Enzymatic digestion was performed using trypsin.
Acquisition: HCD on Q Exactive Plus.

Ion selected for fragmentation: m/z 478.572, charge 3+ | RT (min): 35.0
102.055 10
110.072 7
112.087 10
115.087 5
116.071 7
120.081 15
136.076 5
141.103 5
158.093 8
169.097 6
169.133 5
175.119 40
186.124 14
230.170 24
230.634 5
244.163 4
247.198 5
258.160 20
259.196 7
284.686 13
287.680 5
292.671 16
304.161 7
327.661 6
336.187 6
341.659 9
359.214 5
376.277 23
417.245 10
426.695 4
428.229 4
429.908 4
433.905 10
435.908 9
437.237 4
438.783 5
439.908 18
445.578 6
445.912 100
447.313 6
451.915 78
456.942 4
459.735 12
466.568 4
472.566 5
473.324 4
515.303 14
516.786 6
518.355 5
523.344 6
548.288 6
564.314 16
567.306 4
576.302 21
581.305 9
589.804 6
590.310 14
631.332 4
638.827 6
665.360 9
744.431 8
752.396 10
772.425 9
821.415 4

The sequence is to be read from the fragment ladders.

Precursor m/z 478.572, charge 3+, neutral mass 1432.694 Da.

Take water plus a proton (19.018) as the start and read the y series from the C-terminus:
y1 175.119: +156.101 = R
y2 304.161: +129.042 = E
y3 417.245: +113.084 = L/I
y4 564.314: +147.069 = F
y5 665.360: +101.046 = T
y6 752.396: +87.036 = S
From the end of the y ladder to the whole peptide (MH+): 681.31 = a stretch of undetermined residues

So far the sequence reads <681.31>STFLER, with masses in place of the unread parts. Each L may be isoleucine.

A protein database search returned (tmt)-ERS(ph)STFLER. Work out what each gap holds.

(tmt)-ERS(ph) accounts for the 681.31 gap (calc. 681.305).
Whole peptide: calculated 1432.691 Da, measured 1432.694.

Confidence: firm
Peak labels: y1 = 175.119, y2 = 304.161, y3 = 417.245, y4 = 564.314, y5 = 665.360, y6 = 752.396, b1 = 359.214, b2++ = 258.160, b3++ = 341.659, y1-NH3 = 158.093, y7-H3PO4 = 821.415, b3-H3PO4++ = 292.671, b4-H3PO4++ = 336.187, b5-H2O++ = 426.695, b7-H3PO4++ = 516.786, b8-H3PO4++ = 581.305, precursor-H3PO4+++ = 445.912, precursor-H2O+++ = 472.566, immonium E = 102.055, immonium R-NH3 = 112.087, immonium F = 120.081, whole tag = 230.170